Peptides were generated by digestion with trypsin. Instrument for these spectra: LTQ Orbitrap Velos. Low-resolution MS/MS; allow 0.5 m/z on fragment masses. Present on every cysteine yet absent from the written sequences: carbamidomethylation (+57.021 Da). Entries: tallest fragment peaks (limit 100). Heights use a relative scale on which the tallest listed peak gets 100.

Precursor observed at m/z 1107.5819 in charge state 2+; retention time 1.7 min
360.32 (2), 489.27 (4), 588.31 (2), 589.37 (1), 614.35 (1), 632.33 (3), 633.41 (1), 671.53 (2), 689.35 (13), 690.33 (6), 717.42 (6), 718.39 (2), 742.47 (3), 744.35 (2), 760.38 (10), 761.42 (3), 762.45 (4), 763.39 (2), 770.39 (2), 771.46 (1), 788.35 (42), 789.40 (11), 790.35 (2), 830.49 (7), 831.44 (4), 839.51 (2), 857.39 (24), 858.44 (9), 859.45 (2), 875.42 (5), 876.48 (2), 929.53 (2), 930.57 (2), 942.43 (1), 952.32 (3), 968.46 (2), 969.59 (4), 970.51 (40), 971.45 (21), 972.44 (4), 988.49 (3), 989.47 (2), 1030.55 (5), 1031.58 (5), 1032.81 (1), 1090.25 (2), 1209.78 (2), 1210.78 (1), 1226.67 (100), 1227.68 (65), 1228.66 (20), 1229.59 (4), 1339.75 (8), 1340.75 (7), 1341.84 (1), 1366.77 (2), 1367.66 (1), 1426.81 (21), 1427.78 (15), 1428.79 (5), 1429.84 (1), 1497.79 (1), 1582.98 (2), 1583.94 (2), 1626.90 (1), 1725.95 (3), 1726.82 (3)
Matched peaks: y5 (588.31) | y6 (717.42) | y7 (830.49) | y8 (929.53) | y9 (1030.55) | y11 (1226.67) | y12 (1339.75) | y13 (1426.81) | b5 (632.33) | b6 (689.35) | b7 (788.35) | b8 (875.42) | b9 (988.49) | b14 (1497.79) | b15 (1626.90) | b16 (1725.95) | b7-H2O (770.39) | b8-H2O (857.39) | b9-H2O (970.51) | b13-H2O (1366.77) | a7 (760.38) | y5 13C (589.37) | b5 13C (633.41) | b6 13C (690.33) | y6 13C (718.39) | b7 13C (789.40) | y7 13C (831.44) | b8-H2O 13C (858.44) | b8 13C (876.48) | b9-H2O 13C (971.45) | b9 13C (989.47) | y11 13C (1227.68) | y12 13C (1340.75) | b13-H2O 13C (1367.66) | y13 13C (1427.78) | b16 13C (1726.82)
Proposed sequence: [Delta:H(2)C(2)]-IFTEDGVSIPVTVIEVEANR [85%]
Mods: an acetaldehyde adduct on the N-terminus; Theoretical neutral mass: 2213.1580 Da; Matched intensity: 83%; Backbone bonds with an ion: 11 of 19; Stretches of unproven order: I1-D5, P10-V11, E17-R20